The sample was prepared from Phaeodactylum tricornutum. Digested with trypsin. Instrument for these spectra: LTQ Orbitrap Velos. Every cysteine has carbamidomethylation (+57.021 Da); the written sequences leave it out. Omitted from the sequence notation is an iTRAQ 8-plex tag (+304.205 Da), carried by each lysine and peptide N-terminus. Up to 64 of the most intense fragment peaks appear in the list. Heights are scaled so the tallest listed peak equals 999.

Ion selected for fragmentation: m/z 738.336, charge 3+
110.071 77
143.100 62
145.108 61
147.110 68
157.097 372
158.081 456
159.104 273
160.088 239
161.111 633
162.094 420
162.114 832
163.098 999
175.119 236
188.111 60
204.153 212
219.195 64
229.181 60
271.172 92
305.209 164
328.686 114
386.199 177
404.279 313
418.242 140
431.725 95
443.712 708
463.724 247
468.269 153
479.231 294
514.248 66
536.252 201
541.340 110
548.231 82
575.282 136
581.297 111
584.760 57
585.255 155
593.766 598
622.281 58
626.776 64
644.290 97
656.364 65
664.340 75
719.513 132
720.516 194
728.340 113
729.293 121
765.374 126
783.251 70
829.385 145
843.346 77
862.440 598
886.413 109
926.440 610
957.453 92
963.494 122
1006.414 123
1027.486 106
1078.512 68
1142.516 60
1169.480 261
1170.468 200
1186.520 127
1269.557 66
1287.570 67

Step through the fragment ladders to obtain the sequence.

Converting the precursor at m/z 738.336 (3+) to neutral mass gives 2211.986 Da.

y ions, from the C-terminus, starting at water plus a proton (19.018):
y1 175.119: +156.101 = R
y(n) 418.242: +243.123 = a gap consistent with R + S
y(n) 581.297: +163.055 = Y
y(n) 728.340: +147.043 = M(+15.99)
y(n) 829.385: +101.045 = T
y(n) 926.440: +97.055 = P
y(n) 1027.486: +101.046 = T
y(n) 1142.516: +115.030 = D
Interval from the last y ion to the full peptide (MH+): 1070.48 = an unresolved gap

Starting from a proton (1.007), the b series reads from the N-terminus:
b1 404.279: +403.272 = V with the terminal +304.21
b2 541.340: +137.061 = H
b3 656.364: +115.024 = D
b5 886.413: +230.049 = possibly D + D
b6 957.453: +71.040 = A
b8 1186.520: +229.067 = a gap consistent with D + N
b9 1287.570: +101.050 = T

b 957.453 plus y 1142.516 differs from the neutral mass plus two protons by 114.03 = N

Sequence with mass gaps: VHD[gap 230.049]ANDTPTM[Oxidation]Y[gap 243.123]R.

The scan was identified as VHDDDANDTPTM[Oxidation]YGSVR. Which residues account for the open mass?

DD accounts for the 230.049 gap (calc. 230.054).
GSV accounts for the 243.123 gap (calc. 243.122).
Calculated mass 2212.001 Da; observed 2211.986 Da.

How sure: 99%
Interpreted peaks: 175.119 is y1 | 418.242 is y4 | 581.297 is y5 | 728.340 is y6 | 829.385 is y7 | 926.440 is y8 | 463.724 is y8++ | 1027.486 is y9 | 514.248 is y9++ | 1142.516 is y10 | 404.279 is b1 | 541.340 is b2 | 271.172 is b2++ | 656.364 is b3 | 328.686 is b3++ | 386.199 is b4++ | 886.413 is b5 | 443.712 is b5++ | 957.453 is b6 | 479.231 is b6++ | 536.252 is b7++ | 1186.520 is b8 | 593.766 is b8++ | 1287.570 is b9 | 644.290 is b9++ | 664.340 is y6-CH4SO | 862.440 is y8-CH4SO | 431.725 is y8-CH4SO++ | 1078.512 is y10-CH4SO | 584.760 is b8-H2O++ | 585.255 is b8-NH3++ | 1269.557 is b9-H2O | 110.071 is imm H | 305.209 is tag ion